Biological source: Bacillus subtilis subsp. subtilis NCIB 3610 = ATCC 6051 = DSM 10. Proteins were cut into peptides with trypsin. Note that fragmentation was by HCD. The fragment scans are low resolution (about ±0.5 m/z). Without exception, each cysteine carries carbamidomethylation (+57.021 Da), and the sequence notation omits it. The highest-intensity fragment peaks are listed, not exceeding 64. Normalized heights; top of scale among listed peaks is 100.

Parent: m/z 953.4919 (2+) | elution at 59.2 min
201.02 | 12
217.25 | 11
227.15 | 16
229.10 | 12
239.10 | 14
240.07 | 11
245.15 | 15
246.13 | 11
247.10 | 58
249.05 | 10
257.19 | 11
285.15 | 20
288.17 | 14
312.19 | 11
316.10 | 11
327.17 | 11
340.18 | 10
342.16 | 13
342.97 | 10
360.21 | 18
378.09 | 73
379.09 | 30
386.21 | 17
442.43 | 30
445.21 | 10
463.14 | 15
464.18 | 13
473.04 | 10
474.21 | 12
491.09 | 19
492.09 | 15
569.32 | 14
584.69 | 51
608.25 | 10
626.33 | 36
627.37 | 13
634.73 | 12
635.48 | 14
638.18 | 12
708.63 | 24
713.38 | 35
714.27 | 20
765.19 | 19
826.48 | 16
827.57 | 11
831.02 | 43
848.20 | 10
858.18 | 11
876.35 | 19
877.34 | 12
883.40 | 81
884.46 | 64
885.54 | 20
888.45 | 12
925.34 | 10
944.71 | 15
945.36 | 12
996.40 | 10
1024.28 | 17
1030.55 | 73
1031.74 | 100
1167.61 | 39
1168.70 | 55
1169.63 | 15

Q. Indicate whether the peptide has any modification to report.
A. None.

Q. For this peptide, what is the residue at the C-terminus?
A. The residue is arginine (R).

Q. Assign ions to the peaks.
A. 229.10 is b2-18, 247.10 is b2, 288.17 is y2, 378.09 is b3, 442.43 is y9^2, 463.14 is a4, 491.09 is b4, 569.32 is y5, 584.69 is y11^2, 608.25 is y6-18, 626.33 is y6, 627.37 is y6+i, 638.18 is b5, 713.38 is y7, 714.27 is y7+i, 826.48 is y8, 827.57 is y8+i, 876.35 is b7, 877.34 is b7+i, 883.40 is y9, 944.71 is parent-18^2, 1030.55 is y10, 1167.61 is y11

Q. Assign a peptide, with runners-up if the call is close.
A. MDMLFTHFGLSGPAILR
Match probability: 0.99

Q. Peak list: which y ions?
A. y2, y5, y6, y7, y8, y9, y10 and y11.

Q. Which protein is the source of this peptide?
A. Uncharacterized protein YtfP (ytfP, Q795R8), residues 236 to 252.

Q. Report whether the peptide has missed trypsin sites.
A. No missed sites.